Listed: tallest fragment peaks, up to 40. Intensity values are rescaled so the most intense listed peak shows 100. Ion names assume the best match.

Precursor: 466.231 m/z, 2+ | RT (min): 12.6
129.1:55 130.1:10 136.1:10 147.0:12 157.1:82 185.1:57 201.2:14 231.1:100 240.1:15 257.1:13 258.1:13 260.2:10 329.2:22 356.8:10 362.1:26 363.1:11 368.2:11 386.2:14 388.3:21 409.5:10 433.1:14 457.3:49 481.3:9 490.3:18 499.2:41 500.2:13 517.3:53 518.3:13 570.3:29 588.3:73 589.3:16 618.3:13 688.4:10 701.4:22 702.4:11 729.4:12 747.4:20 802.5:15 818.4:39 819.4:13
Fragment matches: 157.1 a2, 185.1 b2, 231.1 y2, 362.1 y3, 457.3 p-H2O^2, 490.3 y4, 570.3 b5, 618.3 y5, 701.4 b6, 702.4 b6+i, 729.4 y6-H2O, 747.4 y6, 818.4 y7, 819.4 y7+i
Best candidate: IAEQKMPD
Est. probability: 99%
Share of listed intensity explained: 49%
Precursor neutral mass: 930.447 Da
Order not shown by the fragments: P7-D8

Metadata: Experimental condition: organism: Ruminiclostridium cellulolyticum + Desulfovibrio vulgaris + Methanospirillum hungatei + Methanosaeta concilii; strain: H10 + Hildenborough + JF-1 + GP6; material: cells (quad-culture cell pellet); medium: modified VM medium with 10 g/L cellulose. The proteins were cleaved with trypsin. The mass spectrometer used was LTQ Orbitrap Elite, with HCD as the fragmentation method. MS2 resolution: low (0.5 m/z tolerance).